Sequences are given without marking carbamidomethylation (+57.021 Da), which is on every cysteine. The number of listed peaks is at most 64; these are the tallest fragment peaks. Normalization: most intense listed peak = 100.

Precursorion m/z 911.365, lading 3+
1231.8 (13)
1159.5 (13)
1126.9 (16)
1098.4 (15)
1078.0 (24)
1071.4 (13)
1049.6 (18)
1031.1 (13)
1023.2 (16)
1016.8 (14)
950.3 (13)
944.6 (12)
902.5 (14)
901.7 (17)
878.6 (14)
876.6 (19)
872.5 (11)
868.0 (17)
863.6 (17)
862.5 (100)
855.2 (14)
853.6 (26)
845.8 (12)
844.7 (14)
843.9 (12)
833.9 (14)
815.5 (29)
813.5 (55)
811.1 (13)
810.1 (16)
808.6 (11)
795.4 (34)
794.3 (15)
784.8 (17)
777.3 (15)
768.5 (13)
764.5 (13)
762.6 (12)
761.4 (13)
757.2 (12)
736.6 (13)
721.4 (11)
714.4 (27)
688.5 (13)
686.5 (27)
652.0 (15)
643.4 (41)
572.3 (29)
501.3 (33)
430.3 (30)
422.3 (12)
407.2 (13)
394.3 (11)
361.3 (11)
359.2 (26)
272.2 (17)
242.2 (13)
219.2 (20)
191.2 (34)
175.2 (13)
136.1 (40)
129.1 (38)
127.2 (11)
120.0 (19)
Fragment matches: 175.2 y1 +R; 359.2 y3 +PS; 430.3 y4 +A; 501.3 y5 +A; 572.3 y6 +A; 643.4 y7 +A; 714.4 y8 +A; 815.5 y9 +T; 944.6 y10 +E; 777.3 y16(2+); 219.2 b2 +AF; 191.2 a2; 950.3 b17-H2O(2+) or y20-H3PO4(2+); 120.0 imm F; 136.1 imm Y
Leading candidate: AFYGS(+79.97)EEDEAKGAGS(+79.97)EETAAAAAPSR (98%)
Modifications: phosphorylation on S5 and phosphorylation on S15
Chemical formula: C107H164N30O50P2
Calculated monoisotopic mass: 2731.0688 Da
Matched intensity: 30%
Bond coverage: 11 of 25
From protein: AP-3 complex subunit beta-2 (AP3B2, Q13367)
Observed mass: 2731.073 Da
Order not fixed by the main ion series: A1-F2, Y3-A10, K11-E16, P24-S25

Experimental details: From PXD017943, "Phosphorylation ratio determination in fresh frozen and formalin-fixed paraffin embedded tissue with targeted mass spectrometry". Source species: Homo sapiens. Sample conditions: material: fresh frozen brain tissue; clinical group: glioblastoma multiforme. The instrument in this experiment was Orbitrap Fusion Lumos. Fragment tolerance: 0.5 m/z.